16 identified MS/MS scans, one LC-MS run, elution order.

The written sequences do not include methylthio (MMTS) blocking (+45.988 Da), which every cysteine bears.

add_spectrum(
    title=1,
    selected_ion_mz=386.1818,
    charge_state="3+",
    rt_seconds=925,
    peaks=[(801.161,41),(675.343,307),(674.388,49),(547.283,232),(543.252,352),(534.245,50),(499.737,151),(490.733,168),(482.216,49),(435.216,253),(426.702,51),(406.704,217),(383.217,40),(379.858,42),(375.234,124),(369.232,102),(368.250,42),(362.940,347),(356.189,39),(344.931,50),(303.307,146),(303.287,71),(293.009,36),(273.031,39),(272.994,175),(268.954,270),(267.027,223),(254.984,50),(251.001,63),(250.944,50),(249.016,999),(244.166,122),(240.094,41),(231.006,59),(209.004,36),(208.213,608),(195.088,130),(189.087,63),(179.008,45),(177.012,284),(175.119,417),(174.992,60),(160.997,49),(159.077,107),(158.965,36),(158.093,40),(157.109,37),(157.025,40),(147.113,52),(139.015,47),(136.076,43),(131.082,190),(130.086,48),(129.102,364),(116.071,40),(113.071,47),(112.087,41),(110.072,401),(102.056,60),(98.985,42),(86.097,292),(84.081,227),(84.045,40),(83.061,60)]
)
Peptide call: ASEGHQGDSLR
Confidence in the match: firm, 99%
Matched intensity: 39%
Order not shown by the fragments: G7-D8, S9-L10
What each peak is: y1 = 175.119 | y3 = 375.234 | y5 = 547.283 | y6 = 675.343 | y7^2 = 406.704 | y8^2 = 435.216 | y9^2 = 499.737 | y10^2 = 543.252 | b2 = 159.077 | y1-H2O = 157.109 | y1-NH3 = 158.093 | y8-NH3^2 = 426.702 | y9-H2O^2 = 490.733 | y10-H2O^2 = 534.245 | a2 = 131.082 | imm E-H2O = 84.045 | imm L/I = 86.097 | imm E = 102.056 | imm H = 110.072 | imm R-NH3 = 112.087

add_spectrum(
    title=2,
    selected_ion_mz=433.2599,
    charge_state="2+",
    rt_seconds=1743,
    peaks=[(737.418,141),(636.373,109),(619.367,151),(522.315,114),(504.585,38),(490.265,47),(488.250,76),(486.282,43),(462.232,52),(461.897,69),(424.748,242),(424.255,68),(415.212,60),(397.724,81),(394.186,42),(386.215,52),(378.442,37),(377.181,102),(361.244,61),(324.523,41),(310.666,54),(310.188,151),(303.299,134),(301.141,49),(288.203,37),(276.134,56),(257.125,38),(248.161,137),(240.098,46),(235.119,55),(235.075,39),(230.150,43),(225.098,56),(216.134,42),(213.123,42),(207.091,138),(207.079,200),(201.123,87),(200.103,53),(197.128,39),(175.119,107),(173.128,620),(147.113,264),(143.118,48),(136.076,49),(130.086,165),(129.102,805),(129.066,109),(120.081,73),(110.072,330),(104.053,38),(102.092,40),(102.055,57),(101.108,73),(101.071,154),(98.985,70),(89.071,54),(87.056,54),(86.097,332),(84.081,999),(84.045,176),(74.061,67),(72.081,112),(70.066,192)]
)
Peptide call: KTFQITK
Confidence in the match: firm, 98%
Matched intensity: 51%
Order not shown by the fragments: F3-Q4
What each peak is: y1 = 147.113 | y2 = 248.161 | y3 = 361.244 | y5 = 636.373 | y6 = 737.418 | b2 = 230.150 | y1-H2O = 129.102 | y1-NH3 = 130.086 | b2-NH3 = 213.123 | b4-NH3 = 488.250 | a1 = 101.108 | parent-H2O^2 = 424.255 | parent-NH3^2 = 424.748 | int TFQ = 377.181 | int TFQI = 490.265 | imm T = 74.061 | imm Q-NH3 = 84.045 | imm K-NH3 = 84.081 | imm L/I = 86.097 | imm Q = 101.071 | imm F = 120.081

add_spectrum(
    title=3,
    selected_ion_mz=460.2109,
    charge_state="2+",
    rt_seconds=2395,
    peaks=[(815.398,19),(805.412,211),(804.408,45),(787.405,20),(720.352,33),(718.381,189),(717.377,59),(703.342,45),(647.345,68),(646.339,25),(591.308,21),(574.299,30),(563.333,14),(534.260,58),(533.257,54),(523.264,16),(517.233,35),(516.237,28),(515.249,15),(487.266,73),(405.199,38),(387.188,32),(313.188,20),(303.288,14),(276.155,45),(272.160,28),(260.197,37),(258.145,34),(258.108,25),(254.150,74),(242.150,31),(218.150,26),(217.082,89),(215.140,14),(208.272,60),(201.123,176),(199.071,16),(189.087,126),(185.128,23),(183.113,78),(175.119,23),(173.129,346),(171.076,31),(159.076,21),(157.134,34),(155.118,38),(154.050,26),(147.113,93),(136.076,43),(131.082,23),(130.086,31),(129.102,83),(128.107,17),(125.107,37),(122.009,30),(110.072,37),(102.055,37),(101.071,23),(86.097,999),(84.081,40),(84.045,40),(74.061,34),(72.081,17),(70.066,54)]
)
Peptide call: SEESPGWK
Confidence in the match: good, 90%
Matched intensity: 18%
Order not shown by the fragments: S1-E2, P5-W7
What each peak is: y1 = 147.113 | y4 = 487.266 | y5 = 574.299 | y6 = 703.342 | b2 = 217.082 | y1-H2O = 129.102 | y1-NH3 = 130.086 | b2-H2O = 199.071 | a2 = 189.087 | imm P = 70.066 | imm E-H2O = 84.045 | imm K-NH3 = 84.081 | imm E = 102.055

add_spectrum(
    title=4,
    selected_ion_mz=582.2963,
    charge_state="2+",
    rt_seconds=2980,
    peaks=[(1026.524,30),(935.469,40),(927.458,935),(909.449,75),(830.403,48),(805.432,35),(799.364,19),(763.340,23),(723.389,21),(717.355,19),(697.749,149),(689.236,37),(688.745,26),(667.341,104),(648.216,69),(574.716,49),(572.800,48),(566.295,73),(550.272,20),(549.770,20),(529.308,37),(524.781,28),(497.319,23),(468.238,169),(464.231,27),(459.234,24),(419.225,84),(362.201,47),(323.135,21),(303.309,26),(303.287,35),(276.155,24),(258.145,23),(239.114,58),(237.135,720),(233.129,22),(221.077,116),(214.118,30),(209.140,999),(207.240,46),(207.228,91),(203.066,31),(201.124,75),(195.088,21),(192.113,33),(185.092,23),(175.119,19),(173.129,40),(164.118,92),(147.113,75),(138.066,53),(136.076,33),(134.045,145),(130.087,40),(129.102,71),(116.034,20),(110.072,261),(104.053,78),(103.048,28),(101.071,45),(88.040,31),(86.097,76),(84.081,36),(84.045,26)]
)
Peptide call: DLPDGHAVSPR
Confidence in the match: good, 90%
Matched intensity: 14%
Order not shown by the fragments: P3-D4, G5-H6, A7-P10
What each peak is: y1 = 175.119 | y5 = 529.308 | y7 = 723.389 | y7^2 = 362.201 | y9 = 935.469 | y9^2 = 468.238 | y10^2 = 524.781 | y9-H2O^2 = 459.234 | a1 = 88.040 | a2 = 201.124 | imm L/I = 86.097 | imm H = 110.072

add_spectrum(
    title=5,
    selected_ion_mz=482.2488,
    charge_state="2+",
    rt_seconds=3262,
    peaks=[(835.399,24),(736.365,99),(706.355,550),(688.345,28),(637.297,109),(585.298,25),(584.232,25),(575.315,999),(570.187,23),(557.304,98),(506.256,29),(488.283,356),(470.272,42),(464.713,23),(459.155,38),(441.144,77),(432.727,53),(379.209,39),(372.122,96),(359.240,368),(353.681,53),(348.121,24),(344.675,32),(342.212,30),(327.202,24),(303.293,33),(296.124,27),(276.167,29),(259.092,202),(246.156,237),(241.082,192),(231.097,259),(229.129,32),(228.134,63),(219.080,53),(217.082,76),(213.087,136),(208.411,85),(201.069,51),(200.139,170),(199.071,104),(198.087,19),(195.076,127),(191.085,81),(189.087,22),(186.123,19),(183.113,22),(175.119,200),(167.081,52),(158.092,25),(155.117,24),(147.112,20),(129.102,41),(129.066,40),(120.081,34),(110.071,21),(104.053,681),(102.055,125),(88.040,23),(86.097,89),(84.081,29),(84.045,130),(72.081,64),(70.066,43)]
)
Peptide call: NLVMTETR
Confidence in the match: good, 95%
Matched intensity: 26%
Order not shown by the fragments: N1-L2, T5-E6
What each peak is: y1 = 175.119 | y2 = 276.167 | y4 = 506.256 | y5 = 637.297 | y6 = 736.365 | b2 = 228.134 | b3 = 327.202 | y1-NH3 = 158.092 | a2 = 200.139 | imm V = 72.081 | imm E-H2O = 84.045 | imm L/I = 86.097 | imm E = 102.055 | imm M = 104.053
Further peaks fit a co-eluting peptide: EEMSELAR, 2+, precursor 482.72. Ions: y2 = 246.156 | b2 = 259.092 | y3 = 359.240 | y4 = 488.283 | y5 = 575.315 | y6 = 706.355 | y7 = 835.399

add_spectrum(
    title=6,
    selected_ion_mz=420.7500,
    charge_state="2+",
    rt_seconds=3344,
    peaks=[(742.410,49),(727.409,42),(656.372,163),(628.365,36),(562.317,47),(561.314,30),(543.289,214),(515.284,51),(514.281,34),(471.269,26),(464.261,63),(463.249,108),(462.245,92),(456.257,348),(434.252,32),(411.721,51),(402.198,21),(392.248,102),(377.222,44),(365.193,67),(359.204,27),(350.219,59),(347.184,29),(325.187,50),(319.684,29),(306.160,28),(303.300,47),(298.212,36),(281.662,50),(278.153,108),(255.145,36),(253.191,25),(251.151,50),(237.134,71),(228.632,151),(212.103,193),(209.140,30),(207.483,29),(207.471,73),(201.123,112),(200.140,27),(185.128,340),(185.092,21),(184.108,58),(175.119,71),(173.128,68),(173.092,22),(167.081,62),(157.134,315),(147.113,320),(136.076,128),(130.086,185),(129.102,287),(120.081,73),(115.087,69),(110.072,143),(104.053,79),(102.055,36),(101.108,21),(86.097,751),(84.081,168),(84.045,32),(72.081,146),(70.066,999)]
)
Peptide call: LALSPSPR
Confidence in the match: firm, 99%
Matched intensity: 52%
Order not shown by the fragments: S6-P7
What each peak is: y1 = 175.119 | y3 = 359.204 | y4 = 456.257 | y4^2 = 228.632 | y5 = 543.289 | y6 = 656.372 | y7 = 727.409 | b2 = 185.128 | b3 = 298.212 | y2-NH3 = 255.145 | y6-H2O^2 = 319.684 | a2 = 157.134 | int SP-H2O = 167.081 | int LS-CO = 173.128 | int SP = 185.092 | int LS = 201.123 | imm P = 70.066 | imm L/I = 86.097

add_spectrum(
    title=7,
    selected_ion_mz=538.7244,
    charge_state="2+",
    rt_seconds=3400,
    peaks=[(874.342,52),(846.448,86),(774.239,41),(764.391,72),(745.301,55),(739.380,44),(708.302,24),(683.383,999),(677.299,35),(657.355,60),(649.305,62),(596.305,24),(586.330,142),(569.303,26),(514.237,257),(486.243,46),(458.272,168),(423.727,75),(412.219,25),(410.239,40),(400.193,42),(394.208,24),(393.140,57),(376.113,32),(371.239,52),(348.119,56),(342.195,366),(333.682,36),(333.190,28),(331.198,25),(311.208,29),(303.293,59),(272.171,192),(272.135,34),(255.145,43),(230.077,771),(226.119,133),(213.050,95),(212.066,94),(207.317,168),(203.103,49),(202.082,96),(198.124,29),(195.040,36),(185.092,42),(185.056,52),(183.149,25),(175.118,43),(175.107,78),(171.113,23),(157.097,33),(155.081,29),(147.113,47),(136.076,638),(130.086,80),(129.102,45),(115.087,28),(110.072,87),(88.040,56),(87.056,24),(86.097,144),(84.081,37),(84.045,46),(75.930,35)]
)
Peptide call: TTECSNTFK
Confidence in the match: good, 90%
Matched intensity: 9%
Order not shown by the fragments: S5-F8
What each peak is: y1 = 147.113 | y5 = 596.305 | y6 = 745.301 | y7 = 874.342 | b2 = 203.103 | y1-H2O = 129.102 | y1-NH3 = 130.086 | b2-H2O = 185.092 | a2 = 175.107 | imm E-H2O = 84.045 | imm K-NH3 = 84.081 | imm N = 87.056

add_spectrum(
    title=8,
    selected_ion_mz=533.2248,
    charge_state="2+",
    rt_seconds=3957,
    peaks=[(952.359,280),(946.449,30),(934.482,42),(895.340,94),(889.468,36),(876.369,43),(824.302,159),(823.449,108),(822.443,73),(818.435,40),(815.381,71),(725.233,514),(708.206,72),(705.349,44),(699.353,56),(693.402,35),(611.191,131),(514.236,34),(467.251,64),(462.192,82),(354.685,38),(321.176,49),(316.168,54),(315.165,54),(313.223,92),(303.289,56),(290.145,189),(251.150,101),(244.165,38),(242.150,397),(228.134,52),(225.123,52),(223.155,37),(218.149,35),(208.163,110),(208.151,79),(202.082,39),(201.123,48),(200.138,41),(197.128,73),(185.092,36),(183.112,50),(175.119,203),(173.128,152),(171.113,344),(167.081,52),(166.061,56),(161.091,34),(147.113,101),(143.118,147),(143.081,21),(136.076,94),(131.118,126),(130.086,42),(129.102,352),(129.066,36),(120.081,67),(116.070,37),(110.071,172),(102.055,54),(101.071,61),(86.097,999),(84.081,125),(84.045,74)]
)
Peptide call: IGAVNCGDDR
Confidence in the match: firm, 99%
Matched intensity: 53%
Order not shown by the fragments: G7-D8
What each peak is: y1 = 175.119 | y2 = 290.145 | y4 = 462.192 | y5 = 611.191 | y6 = 725.233 | y7 = 824.302 | y8 = 895.340 | y9 = 952.359 | b2 = 171.113 | b3 = 242.150 | y6-NH3 = 708.206 | a2 = 143.118 | int GA-CO = 101.071 | int GA = 129.066 | int GAV = 228.134 | imm L/I = 86.097

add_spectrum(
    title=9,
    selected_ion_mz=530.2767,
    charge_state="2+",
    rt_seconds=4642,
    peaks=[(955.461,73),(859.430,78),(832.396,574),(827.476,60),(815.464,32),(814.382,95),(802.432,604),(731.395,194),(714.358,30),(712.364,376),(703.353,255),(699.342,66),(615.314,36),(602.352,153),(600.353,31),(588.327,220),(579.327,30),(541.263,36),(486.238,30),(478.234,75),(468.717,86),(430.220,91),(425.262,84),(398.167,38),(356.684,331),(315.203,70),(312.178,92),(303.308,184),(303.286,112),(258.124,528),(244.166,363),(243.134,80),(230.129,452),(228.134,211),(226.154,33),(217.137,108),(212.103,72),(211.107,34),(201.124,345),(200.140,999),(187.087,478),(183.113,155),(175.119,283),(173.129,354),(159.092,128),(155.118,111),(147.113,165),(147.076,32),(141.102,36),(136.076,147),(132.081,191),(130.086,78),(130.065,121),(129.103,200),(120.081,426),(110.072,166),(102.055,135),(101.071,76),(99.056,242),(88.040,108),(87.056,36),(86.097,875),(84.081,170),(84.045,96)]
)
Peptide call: AWAEASSLPK
Confidence in the match: good, 90%
Matched intensity: 34%
Order not shown by the fragments: A1-W2, A5-L8
What each peak is: y1 = 147.113 | y2 = 244.166 | y6 = 602.352 | y7 = 731.395 | y8 = 802.432 | b2 = 258.124 | y1-H2O = 129.103 | y1-NH3 = 130.086 | y2-H2O = 226.154 | a2 = 230.129 | imm E-H2O = 84.045 | imm K-NH3 = 84.081 | imm L/I = 86.097 | imm E = 102.055 | imm W = 159.092
Further peaks fit a co-eluting peptide: NIEDYIHR, 2+, precursor 530.26. Ions: y1 = 175.119 | b2 = 228.134 | y2 = 312.178 | y3 = 425.262 | y4 = 588.327 | y5 = 703.353 | y6 = 832.396

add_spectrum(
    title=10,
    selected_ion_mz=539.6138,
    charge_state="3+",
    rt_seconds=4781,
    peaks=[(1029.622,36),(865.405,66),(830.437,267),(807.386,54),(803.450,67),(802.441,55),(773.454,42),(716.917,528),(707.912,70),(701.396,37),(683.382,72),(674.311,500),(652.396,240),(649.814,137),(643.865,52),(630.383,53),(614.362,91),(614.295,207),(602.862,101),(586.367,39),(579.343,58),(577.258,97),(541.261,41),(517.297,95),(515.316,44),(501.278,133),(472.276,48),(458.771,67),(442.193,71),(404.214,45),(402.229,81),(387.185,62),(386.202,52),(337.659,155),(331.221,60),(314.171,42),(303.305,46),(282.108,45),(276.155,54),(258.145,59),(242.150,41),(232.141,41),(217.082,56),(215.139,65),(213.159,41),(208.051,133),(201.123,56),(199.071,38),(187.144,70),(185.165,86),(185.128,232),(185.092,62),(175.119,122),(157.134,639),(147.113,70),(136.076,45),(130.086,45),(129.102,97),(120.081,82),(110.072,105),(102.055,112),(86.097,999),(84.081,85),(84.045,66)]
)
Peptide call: RSSGLISELPSEEGR
Confidence in the match: firm, 99%
Matched intensity: 38%
Order not shown by the fragments: R1-L5, S11-E13
What each peak is: y1 = 175.119 | y2 = 232.141 | y5 = 577.258 | y6 = 674.311 | y6^2 = 337.659 | b5 = 501.278 | b6 = 614.362 | b7 = 701.396 | b8 = 830.437 | b7-H2O = 683.382 | a6 = 586.367 | a8 = 802.441 | int SGL = 258.145 | imm E-H2O = 84.045 | imm L/I = 86.097 | imm E = 102.055
Further peaks fit a co-eluting peptide: ALEVIRPAHILQEK, 3+, precursor 539.65. Ions: y1 = 147.113 | b2 = 185.128 | y2 = 276.155 | b3 = 314.171 | y3 = 404.214 | y4 = 517.297 | y5 = 630.383

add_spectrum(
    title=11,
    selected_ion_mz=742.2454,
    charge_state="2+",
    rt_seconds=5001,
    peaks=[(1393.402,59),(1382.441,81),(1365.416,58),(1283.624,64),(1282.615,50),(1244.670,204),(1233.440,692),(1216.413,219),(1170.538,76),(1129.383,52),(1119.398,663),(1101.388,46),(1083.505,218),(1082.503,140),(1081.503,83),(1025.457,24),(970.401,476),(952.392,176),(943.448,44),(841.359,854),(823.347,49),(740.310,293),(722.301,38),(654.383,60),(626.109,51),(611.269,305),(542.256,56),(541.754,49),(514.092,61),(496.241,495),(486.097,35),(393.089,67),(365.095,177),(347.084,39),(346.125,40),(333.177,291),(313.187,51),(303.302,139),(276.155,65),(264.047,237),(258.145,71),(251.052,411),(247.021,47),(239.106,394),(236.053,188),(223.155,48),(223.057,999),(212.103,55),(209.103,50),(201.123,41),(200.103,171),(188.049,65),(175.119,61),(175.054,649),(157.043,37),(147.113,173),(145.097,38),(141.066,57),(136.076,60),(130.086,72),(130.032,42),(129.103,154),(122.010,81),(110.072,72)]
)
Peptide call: TCNCETEDYGEK
Confidence in the match: firm, 99%
Matched intensity: 70%
Order not shown by the fragments: none
What each peak is: y1 = 147.113 | y2 = 276.155 | y3 = 333.177 | y4 = 496.241 | y5 = 611.269 | y6 = 740.310 | y7 = 841.359 | y8 = 970.401 | y9 = 1119.398 | y10 = 1233.440 | y11 = 1382.441 | b2 = 251.052 | b3 = 365.095 | b4 = 514.092 | y1-H2O = 129.103 | y1-NH3 = 130.086 | y2-H2O = 258.145 | y6-H2O = 722.301 | y7-H2O = 823.347 | y8-H2O = 952.392 | y9-H2O = 1101.388 | y10-NH3 = 1216.413 | y11-NH3 = 1365.416 | b3-H2O = 347.084 | b5-NH3 = 626.109 | a2 = 223.057 | a4 = 486.097 | int CN-CO = 236.053 | int CN = 264.047 | int TED = 346.125 | int NCE = 393.089 | imm Y = 136.076

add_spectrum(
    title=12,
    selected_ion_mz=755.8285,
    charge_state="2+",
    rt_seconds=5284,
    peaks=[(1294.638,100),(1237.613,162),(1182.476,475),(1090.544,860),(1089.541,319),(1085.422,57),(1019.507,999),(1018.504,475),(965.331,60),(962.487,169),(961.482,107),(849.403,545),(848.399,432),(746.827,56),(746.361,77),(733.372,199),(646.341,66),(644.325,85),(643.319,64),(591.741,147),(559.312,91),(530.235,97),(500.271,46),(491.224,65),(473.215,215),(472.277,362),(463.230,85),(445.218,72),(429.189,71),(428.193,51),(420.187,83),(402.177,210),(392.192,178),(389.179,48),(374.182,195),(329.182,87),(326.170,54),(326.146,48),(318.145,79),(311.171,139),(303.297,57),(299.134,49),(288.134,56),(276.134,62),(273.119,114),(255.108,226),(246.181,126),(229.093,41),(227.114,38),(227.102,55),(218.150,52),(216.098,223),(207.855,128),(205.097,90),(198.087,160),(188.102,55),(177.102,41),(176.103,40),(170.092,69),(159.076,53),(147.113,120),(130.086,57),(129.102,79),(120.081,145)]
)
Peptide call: QSIPSNDCSSLDAK
Confidence in the match: good, 90%
Matched intensity: 17%
Order not shown by the fragments: Q1-S2, S5-D12
What each peak is: y1 = 147.113 | y2 = 218.150 | y10 = 1085.422 | y11 = 1182.476 | y11^2 = 591.741 | b2 = 216.098 | b3 = 329.182 | y1-H2O = 129.102 | y1-NH3 = 130.086 | b2-H2O = 198.087 | b3-H2O = 311.171 | a2 = 188.102 | parent-H2O^2 = 746.827

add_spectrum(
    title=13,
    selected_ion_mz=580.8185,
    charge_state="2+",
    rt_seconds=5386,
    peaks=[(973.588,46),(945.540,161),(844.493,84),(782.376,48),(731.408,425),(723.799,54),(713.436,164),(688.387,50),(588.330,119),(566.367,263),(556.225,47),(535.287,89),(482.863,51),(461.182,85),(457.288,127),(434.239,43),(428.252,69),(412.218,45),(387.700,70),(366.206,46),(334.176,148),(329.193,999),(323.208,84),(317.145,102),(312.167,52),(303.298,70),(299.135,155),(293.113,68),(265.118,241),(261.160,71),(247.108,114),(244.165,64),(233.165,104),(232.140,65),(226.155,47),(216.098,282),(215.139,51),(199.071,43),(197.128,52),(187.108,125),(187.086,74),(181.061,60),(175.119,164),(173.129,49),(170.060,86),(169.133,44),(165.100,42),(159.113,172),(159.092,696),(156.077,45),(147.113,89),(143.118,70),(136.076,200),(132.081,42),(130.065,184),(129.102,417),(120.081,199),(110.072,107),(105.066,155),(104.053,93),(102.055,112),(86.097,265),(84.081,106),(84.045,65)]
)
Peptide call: SQTLPVTTWK
Confidence in the match: firm, 99%
Matched intensity: 36%
Order not shown by the fragments: S1-Q2, P5-V6, T8-W9
What each peak is: y1 = 147.113 | y3 = 434.239 | y4 = 535.287 | y6 = 731.408 | y6^2 = 366.206 | y7 = 844.493 | y8 = 945.540 | b2 = 216.098 | b3 = 317.145 | y1-H2O = 129.102 | b2-NH3 = 199.071 | b3-H2O = 299.135 | b4-H2O = 412.218 | imm Q-NH3 = 84.045 | imm K-NH3 = 84.081 | imm L/I = 86.097 | imm W = 159.092

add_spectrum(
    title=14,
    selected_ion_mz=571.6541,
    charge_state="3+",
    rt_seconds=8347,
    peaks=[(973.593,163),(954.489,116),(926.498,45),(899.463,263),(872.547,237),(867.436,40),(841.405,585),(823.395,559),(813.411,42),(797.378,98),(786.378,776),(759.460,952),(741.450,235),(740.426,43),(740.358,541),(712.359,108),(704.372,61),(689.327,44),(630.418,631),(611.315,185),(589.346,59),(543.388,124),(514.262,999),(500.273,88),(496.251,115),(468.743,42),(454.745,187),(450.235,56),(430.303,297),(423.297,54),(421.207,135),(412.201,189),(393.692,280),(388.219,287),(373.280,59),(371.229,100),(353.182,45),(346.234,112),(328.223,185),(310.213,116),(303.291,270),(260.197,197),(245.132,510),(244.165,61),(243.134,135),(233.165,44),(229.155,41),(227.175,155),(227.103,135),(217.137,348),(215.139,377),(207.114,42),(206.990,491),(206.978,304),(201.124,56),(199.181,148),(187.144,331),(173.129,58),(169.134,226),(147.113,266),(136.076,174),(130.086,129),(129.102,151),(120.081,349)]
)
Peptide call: ERLDPETLESLGLIK
Confidence in the match: firm, 99%
Matched intensity: 60%
Order not shown by the fragments: E1-D4
What each peak is: y1 = 147.113 | y2 = 260.197 | y3 = 373.280 | y3^2 = 187.144 | y4 = 430.303 | y5 = 543.388 | y6 = 630.418 | y7 = 759.460 | y8 = 872.547 | y9 = 973.593 | b4 = 514.262 | b5 = 611.315 | b6 = 740.358 | b7 = 841.405 | b7^2 = 421.207 | b8 = 954.489 | y1-H2O = 129.102 | y1-NH3 = 130.086 | y7-H2O = 741.450 | y7-H2O^2 = 371.229 | b4-H2O = 496.251 | b7-H2O = 823.395 | b7-H2O^2 = 412.201 | b8-H2O^2 = 468.743 | a6 = 712.359 | a7 = 813.411 | a8 = 926.498 | int SL-CO = 173.129 | int LI-CO = 199.181 | int SL = 201.124 | int TL = 215.139 | int PE = 227.103 | int LI = 227.175 | int LE = 243.134
Further peaks fit a co-eluting peptide: IMLPWDPSGK, 2+, precursor 572.30. Ions: b2 = 245.132 | y4 = 388.219 | y6 = 689.327 | y7 = 786.378 | y8 = 899.463

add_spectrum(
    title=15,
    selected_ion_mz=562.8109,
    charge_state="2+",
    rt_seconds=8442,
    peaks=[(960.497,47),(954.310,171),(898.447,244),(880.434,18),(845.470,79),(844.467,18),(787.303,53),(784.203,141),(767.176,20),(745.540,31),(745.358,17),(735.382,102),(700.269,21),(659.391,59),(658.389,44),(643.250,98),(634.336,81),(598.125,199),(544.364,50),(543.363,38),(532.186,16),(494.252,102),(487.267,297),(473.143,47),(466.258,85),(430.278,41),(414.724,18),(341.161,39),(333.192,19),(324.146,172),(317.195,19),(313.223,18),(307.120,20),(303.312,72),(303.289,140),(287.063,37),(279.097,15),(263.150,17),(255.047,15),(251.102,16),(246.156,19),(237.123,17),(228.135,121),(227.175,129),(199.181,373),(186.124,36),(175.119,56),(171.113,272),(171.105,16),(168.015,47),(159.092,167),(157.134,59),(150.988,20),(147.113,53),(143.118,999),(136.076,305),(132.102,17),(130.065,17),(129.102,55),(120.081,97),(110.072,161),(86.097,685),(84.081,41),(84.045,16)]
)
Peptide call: LLYTFPGWK
Confidence in the match: firm, 99%
Matched intensity: 42%
Order not shown by the fragments: P6-G7
What each peak is: y1 = 147.113 | y2 = 333.192 | y4 = 487.267 | y5 = 634.336 | y6 = 735.382 | y7 = 898.447 | b2 = 227.175 | y1-H2O = 129.102 | y7-H2O = 880.434 | b8-H2O = 960.497 | a2 = 199.181 | int PGW = 341.161 | imm K-NH3 = 84.081 | imm L/I = 86.097 | imm F = 120.081 | imm Y = 136.076 | imm W = 159.092

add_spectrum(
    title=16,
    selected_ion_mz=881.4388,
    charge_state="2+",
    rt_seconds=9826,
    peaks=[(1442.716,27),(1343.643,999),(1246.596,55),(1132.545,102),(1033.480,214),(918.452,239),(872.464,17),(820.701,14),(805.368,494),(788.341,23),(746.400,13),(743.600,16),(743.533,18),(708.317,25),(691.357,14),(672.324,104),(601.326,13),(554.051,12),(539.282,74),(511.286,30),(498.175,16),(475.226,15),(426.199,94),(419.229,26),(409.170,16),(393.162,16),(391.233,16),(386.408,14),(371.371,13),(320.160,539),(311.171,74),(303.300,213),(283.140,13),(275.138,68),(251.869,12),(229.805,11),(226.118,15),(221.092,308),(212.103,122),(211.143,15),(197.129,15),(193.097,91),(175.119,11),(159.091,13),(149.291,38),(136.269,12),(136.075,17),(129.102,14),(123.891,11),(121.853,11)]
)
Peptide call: GYVVPNVDLPPLCSSR
Confidence in the match: firm, 99%
Matched intensity: 85%
Order not shown by the fragments: G1-Y2, P11-L12, C13-S15
What each peak is: y1 = 175.119 | y4 = 498.175 | y6 = 708.317 | y7 = 805.368 | y8 = 918.452 | y9 = 1033.480 | y10 = 1132.545 | y11 = 1246.596 | y12 = 1343.643 | y12^2 = 672.324 | y13 = 1442.716 | b2 = 221.092 | b3 = 320.160 | b4 = 419.229 | y7-NH3 = 788.341 | a2 = 193.097 | a4 = 391.233 | int VP = 197.129 | int LP = 211.143 | int PN = 212.103 | int VPN = 311.171 | int PNVD = 426.199 | int PNVDL = 539.282 | imm Y = 136.075

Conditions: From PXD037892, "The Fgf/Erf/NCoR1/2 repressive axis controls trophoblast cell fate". The sample was taken from Mus musculus. Anti-FLAG M2 co-immunoprecipitation from nuclear extracts of Tbl1x-3xFlag trophoblast stem cells; on-bead trypsin/LysC digestion; nano RSLC coupled to Orbitrap Fusion Lumos or Q Exactive HF. Experimental condition: strain: TSGFP trophoblast stem cell line; material: trophoblast stem cells; genotype: Tbl1x-3xFlag overexpression; treatment: PD0325901; dose: 3 µM; extract: anti-FLAG co-immunoprecipitation of nuclear extract, on-bead digest; method: Q Exactive HF. Proteolysis was carried out with trypsin. Precursor fragmentation: HCD.